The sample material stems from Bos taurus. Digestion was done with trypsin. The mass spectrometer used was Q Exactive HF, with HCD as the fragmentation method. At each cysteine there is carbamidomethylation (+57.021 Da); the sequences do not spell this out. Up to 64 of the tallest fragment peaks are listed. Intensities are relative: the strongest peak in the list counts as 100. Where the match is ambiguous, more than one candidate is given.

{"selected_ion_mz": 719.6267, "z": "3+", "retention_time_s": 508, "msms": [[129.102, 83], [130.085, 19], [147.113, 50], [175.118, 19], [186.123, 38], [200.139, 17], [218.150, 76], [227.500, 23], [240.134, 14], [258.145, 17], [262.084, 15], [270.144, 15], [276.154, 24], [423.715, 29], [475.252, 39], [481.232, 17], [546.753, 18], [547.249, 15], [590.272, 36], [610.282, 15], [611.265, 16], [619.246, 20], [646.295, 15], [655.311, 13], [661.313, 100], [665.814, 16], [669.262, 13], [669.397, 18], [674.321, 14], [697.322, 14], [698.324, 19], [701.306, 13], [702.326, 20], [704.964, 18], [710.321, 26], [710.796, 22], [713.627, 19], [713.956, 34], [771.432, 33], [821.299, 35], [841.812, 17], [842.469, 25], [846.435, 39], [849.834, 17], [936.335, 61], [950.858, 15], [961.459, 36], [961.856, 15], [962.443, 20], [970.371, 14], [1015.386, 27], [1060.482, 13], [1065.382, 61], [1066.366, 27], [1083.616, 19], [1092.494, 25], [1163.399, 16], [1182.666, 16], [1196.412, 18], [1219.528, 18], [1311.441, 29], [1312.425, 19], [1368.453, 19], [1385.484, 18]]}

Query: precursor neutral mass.
The expression (m/z − 1.00728) × 3 evaluates to 2155.858 Da.

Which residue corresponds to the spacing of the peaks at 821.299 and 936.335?
The gap amounts to 115.036; the matching residue is aspartate (D) at residue mass 115.027.

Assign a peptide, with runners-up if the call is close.
KGASDCSDDEMDGKADGAEAK
Estimated confidence: 99%
Close rivals: n/a

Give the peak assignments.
{"129.102": "y1-H2O", "130.085": "y1-NH3", "147.113": "y1", "186.123": "b2", "200.139": "y2-H2O", "218.150": "y2", "240.134": "b3-NH3", "423.715": "y9 2+", "475.252": "y5", "481.232": "y10 2+", "546.753": "y11 2+", "590.272": "y6", "611.265": "y12 2+", "619.246": "b6", "661.313": "y7", "713.627": "prec-H2O 3+", "713.956": "prec-NH3 3+", "821.299": "b8", "841.812": "b16 2+", "846.435": "y9", "849.834": "y16 2+", "936.335": "b9", "950.858": "y18 2+", "961.459": "y10", "961.856": "b19-NH3 2+", "970.371": "b19 2+", "1065.382": "b10", "1092.494": "y11", "1196.412": "b11", "1311.441": "b12", "1368.453": "b13"}

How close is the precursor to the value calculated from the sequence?
The theoretical m/z is 719.6284, which gives an error of -2.4 ppm.

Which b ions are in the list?
b2, b6, b8, b9, b10, b11, b12, b13, b16 and b19.